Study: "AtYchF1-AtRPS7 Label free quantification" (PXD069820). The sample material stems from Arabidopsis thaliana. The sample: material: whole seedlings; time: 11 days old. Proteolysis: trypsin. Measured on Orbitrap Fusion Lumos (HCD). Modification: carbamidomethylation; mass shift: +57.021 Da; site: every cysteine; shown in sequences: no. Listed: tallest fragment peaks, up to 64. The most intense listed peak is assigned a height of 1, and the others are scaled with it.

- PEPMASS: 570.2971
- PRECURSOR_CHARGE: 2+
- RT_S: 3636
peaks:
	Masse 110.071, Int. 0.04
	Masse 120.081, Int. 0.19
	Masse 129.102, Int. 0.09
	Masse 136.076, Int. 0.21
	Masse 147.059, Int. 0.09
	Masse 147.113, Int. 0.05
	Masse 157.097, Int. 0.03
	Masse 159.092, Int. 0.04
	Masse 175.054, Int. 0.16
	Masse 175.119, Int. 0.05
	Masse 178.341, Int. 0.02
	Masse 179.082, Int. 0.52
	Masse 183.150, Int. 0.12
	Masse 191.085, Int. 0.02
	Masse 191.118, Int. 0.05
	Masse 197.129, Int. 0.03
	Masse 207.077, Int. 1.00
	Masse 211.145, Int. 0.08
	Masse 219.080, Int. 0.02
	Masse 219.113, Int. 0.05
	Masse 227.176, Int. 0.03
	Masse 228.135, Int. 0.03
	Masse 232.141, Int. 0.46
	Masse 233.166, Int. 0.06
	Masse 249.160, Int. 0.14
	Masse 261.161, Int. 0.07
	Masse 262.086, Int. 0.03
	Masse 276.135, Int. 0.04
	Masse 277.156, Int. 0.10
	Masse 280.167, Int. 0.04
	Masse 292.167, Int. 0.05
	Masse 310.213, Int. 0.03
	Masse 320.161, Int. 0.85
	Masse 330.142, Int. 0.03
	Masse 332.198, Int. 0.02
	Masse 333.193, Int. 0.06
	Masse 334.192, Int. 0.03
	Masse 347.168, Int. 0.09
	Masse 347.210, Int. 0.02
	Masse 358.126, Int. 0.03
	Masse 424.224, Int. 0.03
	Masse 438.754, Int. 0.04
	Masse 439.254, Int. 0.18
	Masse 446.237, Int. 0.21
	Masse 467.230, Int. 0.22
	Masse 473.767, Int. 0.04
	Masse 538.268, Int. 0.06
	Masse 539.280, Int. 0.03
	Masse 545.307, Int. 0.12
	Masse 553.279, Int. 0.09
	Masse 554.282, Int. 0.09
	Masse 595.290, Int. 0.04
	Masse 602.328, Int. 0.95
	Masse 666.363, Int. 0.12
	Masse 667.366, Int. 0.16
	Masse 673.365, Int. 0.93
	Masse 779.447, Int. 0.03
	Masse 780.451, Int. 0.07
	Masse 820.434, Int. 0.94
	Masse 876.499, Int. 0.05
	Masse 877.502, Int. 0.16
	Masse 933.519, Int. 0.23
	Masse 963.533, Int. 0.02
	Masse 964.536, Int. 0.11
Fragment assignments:
m/z 175.119: y1 +R
m/z 232.141: y2 +G
m/z 347.168: y3 +D
m/z 446.237: y4 +V
m/z 545.307: y5 +V
m/z 602.328: y6 +G
m/z 673.365: y7 +A
m/z 820.434: y8 +F
m/z 933.519: y9 +L
m/z 207.077: b1 +(+43.01)-Y
m/z 320.161: b2 +L
m/z 467.230: b3 +F
m/z 538.268: b4 +A
m/z 595.290: b5 +G
m/z 330.142: y3-NH3
m/z 179.082: a1
m/z 292.167: a2
m/z 129.102: internal GV-CO
m/z 157.097: internal GV
m/z 191.118: internal FA-CO
m/z 219.113: internal FA
m/z 228.135: internal AGV
m/z 233.166: internal LF-CO
m/z 261.161: internal LF
m/z 276.135: internal FAG
m/z 332.198: internal LFA
m/z 120.081: imm(F)
m/z 136.076: imm(Y)
Plausible peptides:
* (+43.01)-YLFAGVVDGR	fairly confident, 90%
PTMs: carbamylation on the N-terminus | Elemental formula: C52H78N14O15 | Theoretical neutral mass: 1138.5771 Da | Precursor mass error: +2.2 ppm | Bond coverage: 9 of 9 | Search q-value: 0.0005 | Precursor neutral mass: 1138.580 Da | Stretches of unproven order: none